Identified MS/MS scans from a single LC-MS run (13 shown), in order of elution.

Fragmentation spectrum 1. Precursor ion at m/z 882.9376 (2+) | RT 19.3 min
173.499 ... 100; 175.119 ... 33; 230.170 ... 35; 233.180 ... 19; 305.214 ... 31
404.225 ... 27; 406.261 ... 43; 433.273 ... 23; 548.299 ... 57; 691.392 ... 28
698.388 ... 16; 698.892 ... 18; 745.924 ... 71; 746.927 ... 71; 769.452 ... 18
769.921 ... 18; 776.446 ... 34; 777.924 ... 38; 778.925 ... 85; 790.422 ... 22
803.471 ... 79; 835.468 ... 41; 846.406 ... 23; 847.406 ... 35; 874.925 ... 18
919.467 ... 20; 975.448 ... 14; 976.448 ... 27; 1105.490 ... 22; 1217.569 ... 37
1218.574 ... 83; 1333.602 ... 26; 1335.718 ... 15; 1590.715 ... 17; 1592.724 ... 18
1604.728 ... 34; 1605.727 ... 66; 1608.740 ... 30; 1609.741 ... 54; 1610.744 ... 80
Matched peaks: 175.12 y1 +R; 404.23 y3 +QT; 846.41 y7; 975.45 y8 +E; 1217.57 y10 +LE; 433.27 b1 +[TMTpro]-Q; 548.30 b2 +D; 790.42 b4 +LE; 919.47 b5 +E; 305.21 cleaved tag
First choice: [TMTpro]-QDLEEAQNEQTR
ID confidence: 99%
Alternative assignments: nothing close
Source protein: Kinesin-like protein KIF3C (Kif3c, O55165); Location: 616-627; Taxon: Rattus norvegicus; Neutral mass: 1763.861 Da

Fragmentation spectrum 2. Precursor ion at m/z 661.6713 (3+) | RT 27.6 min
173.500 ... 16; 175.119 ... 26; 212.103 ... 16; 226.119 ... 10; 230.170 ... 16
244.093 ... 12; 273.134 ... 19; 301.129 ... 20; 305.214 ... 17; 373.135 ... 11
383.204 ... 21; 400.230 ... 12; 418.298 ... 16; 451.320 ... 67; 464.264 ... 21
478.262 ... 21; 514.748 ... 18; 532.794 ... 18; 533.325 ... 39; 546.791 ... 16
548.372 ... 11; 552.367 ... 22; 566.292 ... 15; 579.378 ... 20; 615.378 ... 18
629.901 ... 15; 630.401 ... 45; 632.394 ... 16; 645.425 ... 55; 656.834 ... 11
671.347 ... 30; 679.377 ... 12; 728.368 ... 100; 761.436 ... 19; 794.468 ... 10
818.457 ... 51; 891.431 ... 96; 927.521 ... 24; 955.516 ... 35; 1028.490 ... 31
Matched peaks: 175.12 y1 +R; 400.23 y3 +PQ; 671.35 y6 +PSS; 728.37 y7 +G; 891.43 y8 +Y; 1028.49 y9 +H; 514.75 y9^2; 418.30 b1 +[TMTpro]-I; 533.33 b2 +D; 632.39 b3 +V; 761.44 b4 +E; 818.46 b5 +G; 955.52 b6 +H; 478.26 b6^2; 546.79 b7^2 +H; 656.83 b9^2 +YG; 383.20 y3-17; 927.52 a6; 226.12 PQ internal; 273.13 HY-28 internal; 301.13 HY internal; 305.21 cleaved tag
First choice: [TMTpro]-IDVEGHHYGPSSPQR
ID confidence: 99%
Alternative assignments: nothing close
Source protein: Glycerophosphocholine cholinephosphodiesterase ENPP6 (Enpp6, B0BND0); Location: 192-206; Taxon: Rattus norvegicus; Neutral mass: 1981.992 Da

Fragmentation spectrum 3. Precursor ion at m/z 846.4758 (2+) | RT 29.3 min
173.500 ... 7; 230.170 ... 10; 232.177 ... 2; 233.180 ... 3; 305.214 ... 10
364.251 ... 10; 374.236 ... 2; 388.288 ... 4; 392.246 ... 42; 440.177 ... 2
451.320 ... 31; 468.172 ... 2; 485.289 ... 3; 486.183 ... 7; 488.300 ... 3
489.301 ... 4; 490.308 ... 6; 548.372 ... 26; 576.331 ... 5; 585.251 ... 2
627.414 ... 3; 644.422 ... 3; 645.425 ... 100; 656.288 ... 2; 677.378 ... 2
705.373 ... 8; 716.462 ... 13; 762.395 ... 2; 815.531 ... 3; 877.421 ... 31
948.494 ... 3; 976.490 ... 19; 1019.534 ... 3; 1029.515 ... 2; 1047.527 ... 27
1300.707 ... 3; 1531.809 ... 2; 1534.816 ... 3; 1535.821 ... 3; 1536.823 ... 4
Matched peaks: 451.32 y1 +K[TMTpro]; 548.37 y2 +P; 645.43 y3 +P; 716.46 y4 +A; 815.53 y5 +V; 1300.71 y10; 392.25 b1 +[TMTpro]-S; 489.30 b2 +P; 576.33 b3 +S; 705.37 b4 +E; 762.40 b5 +G; 877.42 b6 +D; 976.49 b7 +V; 1047.53 b8 +A; 627.41 y3-18; 485.29 y7-18^2; 1029.52 b8-18; 364.25 a1; 677.38 a4; 948.49 a7; 1019.53 a8; 486.18 PSEGD internal; 585.25 PSEGDV internal; 305.21 cleaved tag
First choice: [TMTpro]-SPSEGDVAPPK[TMTpro]
ID confidence: 99%
Alternative assignments: nothing close
Neutral mass: 1690.937 Da

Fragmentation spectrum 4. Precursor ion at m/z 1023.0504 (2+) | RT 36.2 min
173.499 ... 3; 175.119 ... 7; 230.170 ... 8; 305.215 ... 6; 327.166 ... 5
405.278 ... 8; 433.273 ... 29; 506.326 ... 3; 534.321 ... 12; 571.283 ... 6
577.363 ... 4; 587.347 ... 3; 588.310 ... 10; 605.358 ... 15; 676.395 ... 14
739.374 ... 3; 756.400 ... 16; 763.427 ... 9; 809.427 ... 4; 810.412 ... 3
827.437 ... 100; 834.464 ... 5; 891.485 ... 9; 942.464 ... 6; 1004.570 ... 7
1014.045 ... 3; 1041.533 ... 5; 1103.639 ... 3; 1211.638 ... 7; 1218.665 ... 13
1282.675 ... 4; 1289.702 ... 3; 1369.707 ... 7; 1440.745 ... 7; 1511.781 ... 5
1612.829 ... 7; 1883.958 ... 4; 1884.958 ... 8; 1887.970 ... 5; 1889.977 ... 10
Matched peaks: 175.12 y1 +R; 588.31 y6; 756.40 y8 +PA; 827.44 y9 +A; 942.46 y10 +D; 1041.53 y11 +V; 1211.64 y13 +GL; 1282.68 y14 +A; 1369.71 y15 +S; 1440.75 y16 +A; 1511.78 y17 +A; 1612.83 y18 +T; 433.27 b1 +[TMTpro]-Q; 534.32 b2 +T; 605.36 b3 +A; 676.40 b4 +A; 763.43 b5 +S; 834.46 b6 +A; 891.49 b7 +G; 1004.57 b8 +L; 1103.64 b9 +V; 1218.67 b10 +D; 1289.70 b11 +A; 571.28 y6-17; 739.37 y8-17; 809.43 y9-18; 810.41 y9-17; 587.35 b3-18; 405.28 a1; 506.33 a2; 577.36 a3; 1014.05 p-18^2; 327.17 APSA internal; 305.22 cleaved tag
First choice: [TMTpro]-QTAASAGLVDAPAPSAASR
ID confidence: 99%
Alternative assignments: nothing close
Source protein: Synapsin-2 (Syn2, Q63537); Location: 94-112; Taxon: Rattus norvegicus; Neutral mass: 2044.086 Da

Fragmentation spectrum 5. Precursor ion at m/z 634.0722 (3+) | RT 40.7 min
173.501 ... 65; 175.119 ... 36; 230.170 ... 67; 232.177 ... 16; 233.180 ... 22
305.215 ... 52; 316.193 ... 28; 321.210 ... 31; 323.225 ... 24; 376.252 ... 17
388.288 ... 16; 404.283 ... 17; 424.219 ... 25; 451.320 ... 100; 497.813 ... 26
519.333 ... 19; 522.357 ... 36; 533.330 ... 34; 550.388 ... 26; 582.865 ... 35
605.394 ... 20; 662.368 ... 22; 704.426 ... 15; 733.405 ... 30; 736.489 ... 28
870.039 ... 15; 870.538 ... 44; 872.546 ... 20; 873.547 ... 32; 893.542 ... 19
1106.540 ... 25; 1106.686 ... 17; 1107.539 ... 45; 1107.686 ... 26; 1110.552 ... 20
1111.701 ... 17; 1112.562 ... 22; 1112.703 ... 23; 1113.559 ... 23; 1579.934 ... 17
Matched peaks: 451.32 y1 +K[TMTpro]; 522.36 y2 +A; 736.49 y4 +TL; 497.81 b3^2 +[TMTpro]-K[TMTpro]EQ; 533.33 b4^2 +A; 582.87 b5^2 +V; 305.22 cleaved tag
First choice: [TMTpro]-K[TMTpro]EQAVTLAK[TMTpro]
ID confidence: 99%
Alternative assignments: nothing close
Neutral mass: 1899.195 Da

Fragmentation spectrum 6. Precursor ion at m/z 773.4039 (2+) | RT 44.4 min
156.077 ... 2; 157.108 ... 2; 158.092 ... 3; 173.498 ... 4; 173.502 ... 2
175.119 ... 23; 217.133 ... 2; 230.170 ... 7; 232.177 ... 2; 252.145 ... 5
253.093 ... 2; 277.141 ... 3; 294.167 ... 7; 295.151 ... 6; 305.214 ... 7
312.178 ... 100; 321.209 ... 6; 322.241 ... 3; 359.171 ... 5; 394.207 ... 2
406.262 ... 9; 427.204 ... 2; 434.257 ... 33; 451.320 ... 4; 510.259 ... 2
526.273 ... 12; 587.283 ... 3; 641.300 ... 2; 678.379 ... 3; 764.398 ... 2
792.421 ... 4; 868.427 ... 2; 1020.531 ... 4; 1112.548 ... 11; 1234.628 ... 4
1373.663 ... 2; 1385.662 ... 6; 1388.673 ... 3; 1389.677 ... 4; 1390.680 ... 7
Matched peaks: 175.12 y1 +R; 312.18 y2 +H; 427.20 y3 +D; 526.27 y4 +V; 641.30 y5 +D; 868.43 y7 +NI; 1112.55 y9 +PF; 434.26 b1 +[TMTpro]-E; 678.38 b3 +PF; 792.42 b4 +N; 1020.53 b6 +ID; 1234.63 b8 +VD; 157.11 y1-18; 158.09 y1-17; 294.17 y2-18; 295.15 y2-17; 406.26 a1; 764.40 p-18^2; 253.09 DH internal; 359.17 PFN internal; 587.28 PFNID internal; 305.21 cleaved tag
First choice: [TMTpro]-EPFNIDVDHR
ID confidence: 99%
Alternative assignments: nothing close
Source protein: Contactin associated protein 2 (Cntnap2, A0A8I6GH02); Location: 1097-1106; Taxon: Rattus norvegicus; Neutral mass: 1544.793 Da

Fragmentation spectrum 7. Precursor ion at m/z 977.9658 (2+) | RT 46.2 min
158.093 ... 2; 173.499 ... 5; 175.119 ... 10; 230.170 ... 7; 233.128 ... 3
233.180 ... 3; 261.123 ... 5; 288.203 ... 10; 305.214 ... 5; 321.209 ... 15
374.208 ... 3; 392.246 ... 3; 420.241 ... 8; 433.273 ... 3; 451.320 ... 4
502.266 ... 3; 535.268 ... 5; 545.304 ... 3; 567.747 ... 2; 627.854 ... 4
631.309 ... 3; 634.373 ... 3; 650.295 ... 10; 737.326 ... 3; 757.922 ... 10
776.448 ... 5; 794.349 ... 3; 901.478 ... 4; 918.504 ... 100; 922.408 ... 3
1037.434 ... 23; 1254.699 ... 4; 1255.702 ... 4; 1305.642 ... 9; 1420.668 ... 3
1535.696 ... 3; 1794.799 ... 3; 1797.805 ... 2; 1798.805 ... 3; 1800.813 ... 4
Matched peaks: 175.12 y1 +R; 288.20 y2 +L; 545.30 y4 +QE; 918.50 y7 +PYI; 1305.64 y11; 1420.67 y12 +D; 1535.70 y13 +D; 420.24 b1 +[TMTpro]-D; 535.27 b2 +D; 650.30 b3 +D; 737.33 b4 +S; 794.35 b5 +G; 922.41 b6 +Q; 1037.43 b7 +D; 158.09 y1-17; 901.48 y7-17; 392.25 a1; 233.13 PY-28 internal; 261.12 PY internal; 374.21 PYI internal; 502.27 PYIQ internal; 631.31 PYIQE internal; 305.21 cleaved tag
First choice: [TMTpro]-DDDSGQDPYIQELR
ID confidence: 99%
Alternative assignments: nothing close
Neutral mass: 1953.917 Da

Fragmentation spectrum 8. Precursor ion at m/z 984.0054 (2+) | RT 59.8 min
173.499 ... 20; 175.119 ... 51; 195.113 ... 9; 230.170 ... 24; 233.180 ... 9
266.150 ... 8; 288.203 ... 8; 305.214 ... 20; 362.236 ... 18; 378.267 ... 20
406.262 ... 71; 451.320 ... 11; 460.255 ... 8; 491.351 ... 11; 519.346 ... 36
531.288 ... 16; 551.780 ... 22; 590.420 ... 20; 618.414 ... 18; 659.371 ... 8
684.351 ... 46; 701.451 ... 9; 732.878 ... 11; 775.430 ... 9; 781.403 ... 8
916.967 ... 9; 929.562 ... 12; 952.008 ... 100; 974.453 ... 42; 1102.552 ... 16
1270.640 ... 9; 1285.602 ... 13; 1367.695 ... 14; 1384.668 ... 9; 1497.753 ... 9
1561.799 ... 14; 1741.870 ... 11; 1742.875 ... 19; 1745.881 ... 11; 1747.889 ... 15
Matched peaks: 175.12 y1 +R; 531.29 y4 +QLD; 974.45 y8; 406.26 b1 +[TMTpro]-T; 519.35 b2 +L; 618.41 b3 +V; 1285.60 y11-64; 1384.67 y12-64; 1497.75 y13-64; 701.45 b4-64; 929.56 b6-64; 378.27 a1; 491.35 a2; 590.42 a3; 952.01 p-64^2; 305.21 cleaved tag
First choice: [TMTpro]-TLVM[Oxidation]LDEQGEQLDR
ID confidence: 90%
Alternative assignments: nothing close
Neutral mass: 1965.996 Da

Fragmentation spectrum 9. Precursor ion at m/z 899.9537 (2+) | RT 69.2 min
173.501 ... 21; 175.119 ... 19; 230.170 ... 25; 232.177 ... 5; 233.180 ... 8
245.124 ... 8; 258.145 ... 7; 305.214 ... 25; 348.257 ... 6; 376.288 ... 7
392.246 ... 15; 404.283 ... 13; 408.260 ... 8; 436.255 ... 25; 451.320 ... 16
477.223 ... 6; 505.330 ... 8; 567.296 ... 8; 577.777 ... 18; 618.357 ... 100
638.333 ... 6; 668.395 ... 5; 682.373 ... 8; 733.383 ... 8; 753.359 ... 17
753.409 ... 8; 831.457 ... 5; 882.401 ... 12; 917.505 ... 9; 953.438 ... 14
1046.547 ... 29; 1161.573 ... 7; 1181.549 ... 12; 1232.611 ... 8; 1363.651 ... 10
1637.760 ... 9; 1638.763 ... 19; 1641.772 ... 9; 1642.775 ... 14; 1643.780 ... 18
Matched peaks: 175.12 y1 +R; 618.36 y6; 733.38 y7 +D; 917.51 y9 +AL; 1046.55 y10 +E; 1161.57 y11 +D; 1232.61 y12 +A; 1363.65 y13 +M; 436.26 b1 +[TMTpro]-M; 567.30 b2 +M; 638.33 b3 +A; 753.36 b4 +D; 882.40 b5 +E; 953.44 b6 +A; 1181.55 b8 +LD; 245.12 y2-17; 408.26 a1; 258.15 SGL internal; 305.21 cleaved tag
First choice: [TMTpro]-MMADEALDSGLVSR
ID confidence: 99%
Alternative assignments: nothing close
Source protein: Delta(3,5)-Delta(2,4)-dienoyl-CoA isomerase, mitochondrial (Ech1, Q62651); Location: 231-244; Taxon: Rattus norvegicus; Neutral mass: 1797.893 Da

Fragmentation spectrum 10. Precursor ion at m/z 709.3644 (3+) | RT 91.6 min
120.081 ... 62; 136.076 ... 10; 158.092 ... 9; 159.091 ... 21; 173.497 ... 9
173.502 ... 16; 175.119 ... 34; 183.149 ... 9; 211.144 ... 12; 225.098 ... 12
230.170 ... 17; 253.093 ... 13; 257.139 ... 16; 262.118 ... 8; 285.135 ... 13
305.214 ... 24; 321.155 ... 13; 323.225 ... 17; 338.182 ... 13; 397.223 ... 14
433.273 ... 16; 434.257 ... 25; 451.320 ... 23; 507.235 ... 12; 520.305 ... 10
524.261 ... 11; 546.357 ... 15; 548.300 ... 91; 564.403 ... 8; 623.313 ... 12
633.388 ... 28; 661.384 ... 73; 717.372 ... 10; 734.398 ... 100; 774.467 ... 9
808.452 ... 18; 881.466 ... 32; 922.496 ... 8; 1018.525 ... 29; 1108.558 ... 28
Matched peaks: 175.12 y1 +R; 338.18 y2 +Y; 524.26 y3 +W; 734.40 y5 +PL; 881.47 y6 +F; 1018.53 y7 +H; 434.26 b1 +[TMTpro]-E; 548.30 b2 +N; 661.38 b3 +I; 808.45 b4 +F; 922.50 b5 +N; 1108.56 b7 +AD; 623.31 b8^2 +H; 158.09 y1-17; 321.16 y2-17; 507.24 y3-17; 717.37 y5-17; 520.31 a2; 633.39 a3; 183.15 PL-28 internal; 211.14 PL internal; 225.10 DH-28 internal; 253.09 DH internal; 257.14 HF-28 internal; 262.12 FN internal; 285.14 HF internal; 397.22 PLW internal; 120.08 imm. F; 136.08 imm. Y; 159.09 imm. W; 305.21 cleaved tag
First choice: [TMTpro]-ENIFNADHFPLWYR
ID confidence: 99%
Alternative assignments: nothing close
Source protein: Voltage-dependent calcium channel subunit alpha-2/delta-3 (Cacna2d3, Q8CFG5); Location: 752-765; Taxon: Rattus norvegicus; Neutral mass: 2125.071 Da

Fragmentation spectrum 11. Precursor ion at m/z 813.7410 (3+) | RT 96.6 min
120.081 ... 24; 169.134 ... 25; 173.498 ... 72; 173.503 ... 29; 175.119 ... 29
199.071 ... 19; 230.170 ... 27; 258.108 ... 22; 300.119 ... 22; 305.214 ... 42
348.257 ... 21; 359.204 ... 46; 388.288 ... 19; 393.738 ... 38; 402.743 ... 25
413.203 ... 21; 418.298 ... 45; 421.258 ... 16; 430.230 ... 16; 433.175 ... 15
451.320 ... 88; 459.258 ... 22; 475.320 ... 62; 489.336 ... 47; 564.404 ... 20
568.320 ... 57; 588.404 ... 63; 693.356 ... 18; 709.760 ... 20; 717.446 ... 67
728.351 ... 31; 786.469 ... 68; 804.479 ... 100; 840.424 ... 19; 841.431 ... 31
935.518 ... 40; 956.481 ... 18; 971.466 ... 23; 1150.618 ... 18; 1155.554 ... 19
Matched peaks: 175.12 y1 +R; 475.32 b2 +[TMTpro]-GL; 588.40 b3 +L; 717.45 b4 +E; 804.48 b5 +S; 935.52 b6 +M; 568.32 y5-64; 728.35 y6-64; 841.43 y7-64; 1155.55 y10-64; 786.47 b5-18; 258.11 DAA internal; 433.18 SMVD internal; 305.21 cleaved tag
First choice: [TMTpro]-GLLESMVDAAENLC[Carbamidomethyl]PNVM[Oxidation]R
ID confidence: 85%
Alternative assignments: nothing close
Source protein: Capping protein regulator and myosin 1 linker 1 (Carmil1, A0A8I6A2B1); Location: 777-795; Taxon: Rattus norvegicus; Neutral mass: 2438.201 Da

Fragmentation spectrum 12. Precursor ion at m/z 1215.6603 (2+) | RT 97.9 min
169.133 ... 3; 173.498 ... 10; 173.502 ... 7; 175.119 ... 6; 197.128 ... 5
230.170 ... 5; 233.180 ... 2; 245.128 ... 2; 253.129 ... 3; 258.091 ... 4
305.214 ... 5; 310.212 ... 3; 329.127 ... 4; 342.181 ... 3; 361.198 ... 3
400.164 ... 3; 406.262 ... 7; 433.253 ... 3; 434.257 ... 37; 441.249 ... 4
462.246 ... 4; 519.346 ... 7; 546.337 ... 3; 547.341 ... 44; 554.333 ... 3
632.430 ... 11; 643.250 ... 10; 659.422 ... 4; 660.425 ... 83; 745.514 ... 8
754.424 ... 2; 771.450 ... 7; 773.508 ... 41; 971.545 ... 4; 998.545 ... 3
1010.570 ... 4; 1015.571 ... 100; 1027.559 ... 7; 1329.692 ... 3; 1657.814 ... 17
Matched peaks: 175.12 y1 +R; 361.20 y2 +W; 462.25 y3 +T; 771.45 y6 +PVI; 1015.57 y8 +PF; 1329.69 y12; 1657.81 y15 +PC[Carbamidomethyl]A; 434.26 b1 +[TMTpro]-E; 547.34 b2 +L; 660.43 b3 +L; 773.51 b4 +I; 754.42 y6-17; 998.55 y8-17; 406.26 a1; 519.35 a2; 632.43 a3; 745.51 a4; 169.13 PV-28 internal; 197.13 PV internal; 245.13 PF internal; 258.09 PC[Carbamidomethyl] internal; 310.21 PVI internal; 329.13 PC[Carbamidomethyl]A internal; 342.18 PFP internal; 400.16 PC[Carbamidomethyl]AA internal; 441.25 PFPV internal; 554.33 PFPVI internal; 305.21 cleaved tag
First choice: [TMTpro]-ELLIPC[Carbamidomethyl]AAAGDPFPVITWR
ID confidence: 99%
Alternative assignments: nothing close
Neutral mass: 2429.306 Da

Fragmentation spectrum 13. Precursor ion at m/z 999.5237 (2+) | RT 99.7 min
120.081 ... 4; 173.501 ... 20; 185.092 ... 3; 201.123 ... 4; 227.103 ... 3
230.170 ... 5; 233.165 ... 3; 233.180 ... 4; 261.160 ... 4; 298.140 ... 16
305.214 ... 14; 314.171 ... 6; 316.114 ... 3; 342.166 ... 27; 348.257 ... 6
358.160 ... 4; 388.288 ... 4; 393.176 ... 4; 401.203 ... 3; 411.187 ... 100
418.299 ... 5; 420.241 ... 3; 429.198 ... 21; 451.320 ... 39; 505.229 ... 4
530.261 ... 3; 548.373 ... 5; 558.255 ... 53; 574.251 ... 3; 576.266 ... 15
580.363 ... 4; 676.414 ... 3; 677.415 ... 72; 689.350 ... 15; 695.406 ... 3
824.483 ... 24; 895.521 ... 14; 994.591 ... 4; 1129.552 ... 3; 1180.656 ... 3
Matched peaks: 451.32 y1 +K[TMTpro]; 580.36 y2 +E; 677.42 y3 +P; 824.48 y4 +F; 895.52 y5 +A; 994.59 y6 +V; 1180.66 y8 +DA; 342.17 b3 +[Acetyl]-ADL; 429.20 b4 +S; 576.27 b5 +F; 689.35 b6 +I; 411.19 b4-18; 558.26 b5-18; 314.17 a3; 401.20 a4; 201.12 LS internal; 227.10 PE internal; 233.17 FI-28 internal; 261.16 FI internal; 316.11 EDA internal; 358.16 IED internal; 505.23 FIED internal; 120.08 imm. F; 305.21 cleaved tag
First choice: [Acetyl]-ADLSFIEDAVAFPEK[TMTpro]
ID confidence: 99%
Alternative assignments: nothing close
Source protein: Carbonic anhydrase-related protein (Ca8, Q5PPN4); Location: 2-16; Taxon: Rattus norvegicus; Neutral mass: 1997.033 Da

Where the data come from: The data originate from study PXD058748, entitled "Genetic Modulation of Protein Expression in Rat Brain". Taxon: Rattus norvegicus. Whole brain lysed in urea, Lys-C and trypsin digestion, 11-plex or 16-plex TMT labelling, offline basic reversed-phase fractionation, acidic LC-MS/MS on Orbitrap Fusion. Conditions of this sample: material: whole brain. Enzyme: trypsin. These are HCD spectra acquired on Orbitrap Fusion.